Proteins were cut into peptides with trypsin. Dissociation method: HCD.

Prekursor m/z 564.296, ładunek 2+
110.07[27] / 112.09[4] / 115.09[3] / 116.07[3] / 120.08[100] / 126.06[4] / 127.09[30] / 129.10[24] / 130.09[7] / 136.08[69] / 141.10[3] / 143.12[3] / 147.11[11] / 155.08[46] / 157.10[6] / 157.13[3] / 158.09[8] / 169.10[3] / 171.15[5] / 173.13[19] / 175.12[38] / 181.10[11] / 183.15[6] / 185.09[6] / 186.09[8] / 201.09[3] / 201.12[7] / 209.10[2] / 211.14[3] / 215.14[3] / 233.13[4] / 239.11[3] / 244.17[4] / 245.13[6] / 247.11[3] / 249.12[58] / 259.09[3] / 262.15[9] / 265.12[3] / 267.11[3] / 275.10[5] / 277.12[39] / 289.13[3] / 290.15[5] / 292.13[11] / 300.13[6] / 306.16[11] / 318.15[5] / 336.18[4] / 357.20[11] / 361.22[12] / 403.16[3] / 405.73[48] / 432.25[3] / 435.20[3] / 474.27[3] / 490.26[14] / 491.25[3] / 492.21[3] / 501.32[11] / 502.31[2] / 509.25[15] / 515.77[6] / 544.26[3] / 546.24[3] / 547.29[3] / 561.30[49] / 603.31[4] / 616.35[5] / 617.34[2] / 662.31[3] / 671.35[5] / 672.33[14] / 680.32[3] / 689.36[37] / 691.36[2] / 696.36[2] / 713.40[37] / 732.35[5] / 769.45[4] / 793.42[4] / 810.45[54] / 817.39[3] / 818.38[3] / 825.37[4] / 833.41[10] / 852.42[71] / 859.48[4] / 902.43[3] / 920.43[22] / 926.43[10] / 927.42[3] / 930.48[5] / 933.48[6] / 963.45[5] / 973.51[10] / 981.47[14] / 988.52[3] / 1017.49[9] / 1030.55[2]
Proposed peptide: GPYPPDQVVR (confidence 99%)
Modified residues: none | Monoisotopic mass: 1126.5771 Da | Matched intensity: 32% | Bond coverage: 6 of 9 | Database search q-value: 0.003 | Neutral mass: 1126.577 Da | Order not shown by the fragments: G1-P2, Q7-V9
Assignments: 175.12: y(1), 501.32: y(4), 616.35: y(5), 713.40: y(6), 357.20: y(6)²⁺, 810.45: y(7), 405.73: y(7)²⁺, 973.51: y(8), 155.08: b(2), 318.15: b(3), 158.09: y(1)-NH3, 793.42: y(7)-NH3, 300.13: b(3)-H2O, 127.09: a(2), 290.15: a(3), 112.09: immonium R-NH3, 136.08: immonium Y
Looks chimeric with: TVTYDDLGSR (2+), giving 201.12: b(2), 262.15: y(2), 432.25: y(4), 547.29: y(5), 662.31: y(6), 825.37: y(7), 926.43: y(8)